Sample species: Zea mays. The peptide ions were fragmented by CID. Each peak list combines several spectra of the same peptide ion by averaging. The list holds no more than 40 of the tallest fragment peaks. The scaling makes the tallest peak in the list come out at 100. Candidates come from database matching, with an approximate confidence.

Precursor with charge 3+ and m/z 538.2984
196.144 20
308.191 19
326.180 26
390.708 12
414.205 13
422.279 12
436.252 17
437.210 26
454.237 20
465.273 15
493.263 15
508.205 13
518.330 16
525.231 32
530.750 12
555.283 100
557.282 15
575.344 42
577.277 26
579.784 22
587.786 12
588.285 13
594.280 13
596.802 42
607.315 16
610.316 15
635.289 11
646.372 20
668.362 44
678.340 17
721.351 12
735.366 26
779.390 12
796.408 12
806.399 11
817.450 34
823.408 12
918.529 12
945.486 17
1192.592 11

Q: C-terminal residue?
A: H (histidine).

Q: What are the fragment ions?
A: 326.180 -> y3 +LGH, 454.237 -> y4 +Q, 555.283 -> y5 +T, 668.362 -> y6 +I, 796.408 -> y7 +Q, 1192.592 -> y12, 596.802 -> y12²⁺, 308.191 -> b3 +PIP, 518.330 -> b5 +IP, 575.344 -> b6 +G, 646.372 -> b7 +A, 817.450 -> b9 +GN, 945.486 -> b10 +Q, 437.210 -> y4-NH3, 779.390 -> y7-NH3, 587.786 -> y12-H2O²⁺, 588.285 -> y12-NH3²⁺, 436.252 -> internal-PIPGA, 493.263 -> internal-PIPGAG, 525.231 -> internal-PGAGNQ

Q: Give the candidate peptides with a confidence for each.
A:
* PIPIPGAGNQITQLGH, 99%